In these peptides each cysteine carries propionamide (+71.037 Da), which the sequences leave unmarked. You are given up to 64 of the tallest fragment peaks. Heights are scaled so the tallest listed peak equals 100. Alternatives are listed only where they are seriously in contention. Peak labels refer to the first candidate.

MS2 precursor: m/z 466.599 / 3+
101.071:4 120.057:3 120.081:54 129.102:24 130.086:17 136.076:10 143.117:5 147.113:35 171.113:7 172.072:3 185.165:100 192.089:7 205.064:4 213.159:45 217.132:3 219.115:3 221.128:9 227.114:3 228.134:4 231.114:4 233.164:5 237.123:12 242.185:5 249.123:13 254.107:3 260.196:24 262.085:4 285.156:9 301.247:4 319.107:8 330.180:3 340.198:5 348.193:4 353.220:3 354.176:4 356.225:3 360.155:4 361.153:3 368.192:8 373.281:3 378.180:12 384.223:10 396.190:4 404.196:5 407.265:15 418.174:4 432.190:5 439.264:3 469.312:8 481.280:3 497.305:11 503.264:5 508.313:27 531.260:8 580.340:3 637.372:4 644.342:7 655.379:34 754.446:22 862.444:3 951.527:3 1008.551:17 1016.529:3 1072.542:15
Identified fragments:
- 147.113: y1 +K
- 260.196: y2 +L
- 407.265: y3 +F
- 508.313: y4 +T
- 655.379: y5 +F
- 754.446: y6 +V
- 1072.542: y10
- 213.159: b2 +IV
- 497.305: b6
- 644.342: b7 +M(+15.99)
- 129.102: y1-H2O
- 130.086: y1-NH3
- 242.185: y2-H2O
- 637.372: y5-H2O
- 951.527: y9-CH4SO
- 1008.551: y10-CH4SO
- 580.340: b7-CH4SO
- 185.165: a2
- 469.312: a6
- 143.117: int. IG-CO
- 171.113: int. IG
- 172.072: int. GGG
- 205.064: int. GM(+15.99)
- 221.128: int. FT-CO
- 228.134: int. IGG
- 231.114: int. FT-H2O
- 249.123: int. FT
- 262.085: int. GGM(+15.99)
- 285.156: int. IGGG
- 319.107: int. GGGM(+15.99)
- 330.180: int. VFT-H2O
- 348.193: int. VFT
- 361.153: int. GGM(+15.99)V
- 378.180: int. FTF-H2O
- 396.190: int. FTF
- 120.081: imm F
Sequences that fit:
1. IVIGGGM(+15.99)VFTFLK	firm, 99%
Theoretical neutral mass: 1396.7788 Da; Cleavages seen: 9 of 12; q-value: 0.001; Observed mass: 1396.775 Da

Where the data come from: The study isolates and characterises a virophage (PgVV-14T) that co-infects the alga Phaeocystis globosa together with the giant virus PgV-14T. Proteomics was done on purified viral particles, a virophage-only lysate, and infected versus control cells at early, middle and late infection (4, 6 and 8 h). Recorded for this sample: method: Q Exactive HF. The protease here was trypsin. Dissociation method: HCD.